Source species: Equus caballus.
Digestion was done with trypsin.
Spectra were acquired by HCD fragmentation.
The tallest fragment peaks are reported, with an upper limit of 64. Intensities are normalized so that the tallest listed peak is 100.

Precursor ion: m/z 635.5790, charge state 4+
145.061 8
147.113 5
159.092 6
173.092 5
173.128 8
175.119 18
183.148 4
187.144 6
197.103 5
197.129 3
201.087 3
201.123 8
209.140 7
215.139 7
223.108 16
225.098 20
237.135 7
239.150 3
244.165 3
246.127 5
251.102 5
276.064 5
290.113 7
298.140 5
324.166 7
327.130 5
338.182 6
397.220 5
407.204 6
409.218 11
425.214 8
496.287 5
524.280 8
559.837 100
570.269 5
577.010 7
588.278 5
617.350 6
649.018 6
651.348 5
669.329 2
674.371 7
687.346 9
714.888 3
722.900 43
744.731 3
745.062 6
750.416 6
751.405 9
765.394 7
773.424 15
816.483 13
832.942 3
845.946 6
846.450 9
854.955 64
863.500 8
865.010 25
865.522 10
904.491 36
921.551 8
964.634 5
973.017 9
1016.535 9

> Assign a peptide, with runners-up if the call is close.
- GSYSLSHVYTPNDVRIVIEYAR - 99%

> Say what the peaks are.
| m/z | ion |
|---|---|
| 145.061 | b2 |
| 173.128 | int SL-CO |
| 175.119 | y1 |
| 197.103 | int SH-CO |
| 201.123 | int SL |
| 209.140 | int HV-CO |
| 223.108 | int SY-CO |
| 225.098 | int SH |
| 237.135 | int HV |
| 251.102 | int SY |
| 290.113 | b3-H2O |
| 324.166 | int SHV |
| 327.130 | int PND |
| 338.182 | int LSH |
| 409.218 | y3 |
| 425.214 | int SLSH |
| 559.837 | y9^2 |
| 617.350 | y10^2 |
| 649.018 | y16^3 |
| 651.348 | y5 |
| 674.371 | y11^2 |
| 722.900 | y12^2 |
| 744.731 | y19^3 |
| 745.062 | y19^3 iso1 |
| 750.416 | y6 |
| 765.394 | b20^3 |
| 773.424 | y13^2 |
| 845.946 | y14-H2O^2 |
| 846.450 | y14-H2O^2 iso1 |
| 854.955 | y14^2 |
| 863.500 | y7 |
| 904.491 | y15^2 |
| 973.017 | y16^2 |
| 1016.535 | y17^2 |

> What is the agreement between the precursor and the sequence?
By calculation the m/z is 635.5789, which means an error of +0.1 ppm.

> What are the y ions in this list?
y1, y3, y5, y6, y7, y9, y10, y11, y12, y13, y14, y15, y16, y17 and y19.

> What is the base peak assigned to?
Peak at m/z 559.837, assigned y9^2: the last 9 residues (VRIVIEYAR), charge 2+.

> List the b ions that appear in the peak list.
b2 and b20.